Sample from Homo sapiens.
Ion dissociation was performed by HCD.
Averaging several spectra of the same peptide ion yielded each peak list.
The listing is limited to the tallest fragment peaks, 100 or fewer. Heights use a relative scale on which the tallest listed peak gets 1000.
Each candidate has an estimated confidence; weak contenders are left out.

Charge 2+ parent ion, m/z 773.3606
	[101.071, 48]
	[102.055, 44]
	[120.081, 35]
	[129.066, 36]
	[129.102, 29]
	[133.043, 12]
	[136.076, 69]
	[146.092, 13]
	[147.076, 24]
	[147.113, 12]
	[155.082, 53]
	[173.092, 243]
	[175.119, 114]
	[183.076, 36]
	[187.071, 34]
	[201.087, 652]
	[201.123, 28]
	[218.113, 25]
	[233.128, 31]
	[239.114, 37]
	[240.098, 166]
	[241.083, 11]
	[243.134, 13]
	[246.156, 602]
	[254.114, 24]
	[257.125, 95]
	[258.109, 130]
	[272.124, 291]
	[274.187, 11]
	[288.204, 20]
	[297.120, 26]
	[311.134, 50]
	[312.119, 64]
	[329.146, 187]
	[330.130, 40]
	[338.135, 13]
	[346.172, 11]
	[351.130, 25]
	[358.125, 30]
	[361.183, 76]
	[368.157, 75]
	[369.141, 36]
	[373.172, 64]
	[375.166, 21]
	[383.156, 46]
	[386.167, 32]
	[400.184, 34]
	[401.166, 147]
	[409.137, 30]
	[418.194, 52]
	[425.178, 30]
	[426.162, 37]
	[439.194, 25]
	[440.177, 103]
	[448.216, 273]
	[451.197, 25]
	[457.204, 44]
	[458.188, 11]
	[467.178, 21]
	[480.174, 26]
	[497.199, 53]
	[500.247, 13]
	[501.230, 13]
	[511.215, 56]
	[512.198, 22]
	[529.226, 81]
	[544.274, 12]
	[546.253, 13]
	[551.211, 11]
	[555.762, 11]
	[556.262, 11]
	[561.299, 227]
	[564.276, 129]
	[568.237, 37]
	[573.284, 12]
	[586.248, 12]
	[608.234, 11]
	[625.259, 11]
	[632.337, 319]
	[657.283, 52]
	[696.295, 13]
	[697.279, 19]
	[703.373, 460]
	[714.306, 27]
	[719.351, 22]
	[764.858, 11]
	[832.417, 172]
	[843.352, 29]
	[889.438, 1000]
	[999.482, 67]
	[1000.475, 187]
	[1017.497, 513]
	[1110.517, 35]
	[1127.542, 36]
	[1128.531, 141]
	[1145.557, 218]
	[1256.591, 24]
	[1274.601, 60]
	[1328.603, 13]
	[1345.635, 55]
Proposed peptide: AEAEQQGEAALSDAR 99%
Mods: none; Chemical formula: C61H100N20O27; Theoretical neutral mass: 1544.7067 Da; Backbone bonds with an ion: 13 of 14; Protein match: Keratin, type II cuticular Hb5 (KRT85, P78386); Organism: Homo sapiens
Peak labels:
  101.071 imm(Q)
  102.055 imm(E)
  173.092 a2
  175.119 y1
  183.076 b2-H2O
  187.071 int. GE
  201.087 b2
  201.123 int. LS
  240.098 int. EQ-H2O
  246.156 y2
  254.114 b3-H2O
  257.125 int. QQ
  258.109 int. EQ
  272.124 b3
  311.134 int. AEQ-H2O
  312.119 int. EAE-H2O
  329.146 int. AEQ
  330.130 int. EAE
  361.183 y3
  368.157 int. EQQ-H2O
  373.172 a4
  383.156 b4-H2O
  386.167 int. EQQ
  401.166 b4
  448.216 y4
  457.204 int. AEQQ
  458.188 int. EAEQ
  500.247 y10-H2O^2+
  501.230 a5
  511.215 b5-H2O
  512.198 b5-NH3
  529.226 b5
  544.274 y5-NH3
  561.299 y5
  564.276 y11-H2O^2+
  573.284 y11^2+
  632.337 y6
  657.283 b6
  696.295 b7-H2O
  697.279 b7-NH3
  703.373 y7
  714.306 b7
  832.417 y8
  843.352 b8
  889.438 y9
  999.482 y10-H2O
  1000.475 y10-NH3
  1017.497 y10
  1127.542 y11-H2O
  1128.531 y11-NH3
  1145.557 y11
  1256.591 y12-H2O
  1274.601 y12
  1328.603 y13-NH3
  1345.635 y13